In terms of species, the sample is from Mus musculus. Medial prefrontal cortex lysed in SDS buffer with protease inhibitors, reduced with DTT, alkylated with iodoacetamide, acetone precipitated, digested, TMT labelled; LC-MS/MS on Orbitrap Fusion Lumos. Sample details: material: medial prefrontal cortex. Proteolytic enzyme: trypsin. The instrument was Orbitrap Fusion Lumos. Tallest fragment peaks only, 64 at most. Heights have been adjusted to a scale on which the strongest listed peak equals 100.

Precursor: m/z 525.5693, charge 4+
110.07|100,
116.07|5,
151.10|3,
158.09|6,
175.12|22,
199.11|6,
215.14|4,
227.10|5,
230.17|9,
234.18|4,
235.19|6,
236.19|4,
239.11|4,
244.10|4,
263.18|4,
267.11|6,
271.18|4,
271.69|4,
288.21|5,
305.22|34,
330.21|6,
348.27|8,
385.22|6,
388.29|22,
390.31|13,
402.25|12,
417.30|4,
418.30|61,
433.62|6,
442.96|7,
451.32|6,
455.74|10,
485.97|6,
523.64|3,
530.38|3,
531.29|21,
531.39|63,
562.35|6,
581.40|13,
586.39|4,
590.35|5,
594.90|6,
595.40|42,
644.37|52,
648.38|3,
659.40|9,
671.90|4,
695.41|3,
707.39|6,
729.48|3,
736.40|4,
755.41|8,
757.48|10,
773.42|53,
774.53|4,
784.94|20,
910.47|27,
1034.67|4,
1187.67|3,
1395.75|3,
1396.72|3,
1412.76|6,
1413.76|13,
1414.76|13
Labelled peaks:
* 110.07 = Imm-H
* 531.39 = b2
* 418.30 = b1
* 773.42 = y6
* 644.37 = y5
* 595.40 = b5++
* 305.22 = whole tag
* 910.47 = y7
* 175.12 = y1
* 531.29 = y4
* 784.94 = y10++
* 390.31 = a1
* 402.25 = y3
* 455.74 = y7++
* 757.48 = b4
* 659.40 = int. PEK[TMTpro]
* 755.41 = y6-H2O
* 442.96 = b6+++
* 158.09 = y1-NH3
* 199.11 = int. PE-CO
* 267.11 = int. HE
* 562.35 = int. EK[TMTpro]
* 385.22 = y3-NH3
* 485.97 = b7+++
* 288.21 = y2
* 227.10 = int. PE
* 671.90 = y8++
* 586.39 = b5-H2O++
* 271.18 = y2-NH3
* 239.11 = int. HE-CO
* 523.64 = y10+++
Candidate: [TMTpro]-LLPEK[TMTpro]HEIENLR [99%]
Mods: a TMTpro tag on the N-terminus and a TMTpro tag on K5; Chemical formula: C82[13C]14H161N21[15N]4O26; Calculated monoisotopic mass: 2098.2396 Da; Precursor mass error: +4.1 ppm; Backbone bonds with an ion: 10 of 11; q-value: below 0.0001; Protein: Inverted formin-2 (Inf2, Q0GNC1); Residues: 711-722; Neutral mass: 2098.248 Da; Residues the ladder does not order: P3-E4